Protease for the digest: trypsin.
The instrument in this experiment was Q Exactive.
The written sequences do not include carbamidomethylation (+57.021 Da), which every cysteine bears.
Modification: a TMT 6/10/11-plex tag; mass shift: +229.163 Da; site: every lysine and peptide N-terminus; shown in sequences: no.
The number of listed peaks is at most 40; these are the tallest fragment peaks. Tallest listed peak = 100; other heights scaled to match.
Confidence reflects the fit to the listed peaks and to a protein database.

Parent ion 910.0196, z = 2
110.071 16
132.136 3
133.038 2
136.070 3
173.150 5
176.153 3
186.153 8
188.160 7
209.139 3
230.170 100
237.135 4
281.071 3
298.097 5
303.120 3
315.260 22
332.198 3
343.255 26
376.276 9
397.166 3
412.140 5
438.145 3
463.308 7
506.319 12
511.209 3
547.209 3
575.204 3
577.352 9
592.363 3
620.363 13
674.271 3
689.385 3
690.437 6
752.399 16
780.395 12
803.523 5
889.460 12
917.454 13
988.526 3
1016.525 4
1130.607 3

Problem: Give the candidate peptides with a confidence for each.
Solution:
  IYNCHVLLNSK (prob. 0.99)

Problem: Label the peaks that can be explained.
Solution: 230.170 is whole tag, 343.255 is b1, 315.260 is a1, 110.071 is imm. H, 752.399 is a4, 620.363 is b3, 917.454 is b5, 780.395 is b4, 506.319 is b2, 889.460 is a5, 577.352 is y3, 376.276 is y1, 463.308 is y2, 690.437 is y4, 803.523 is y5, 298.097 is CH internal, 412.140 is NCH internal, 1016.525 is b6, 237.135 is HV internal, 397.166 is CHV internal, 575.204 is YNCH internal, 209.139 is HV-CO internal, 511.209 is NCHV internal, 438.145 is YNC internal, 988.526 is a6, 592.363 is a3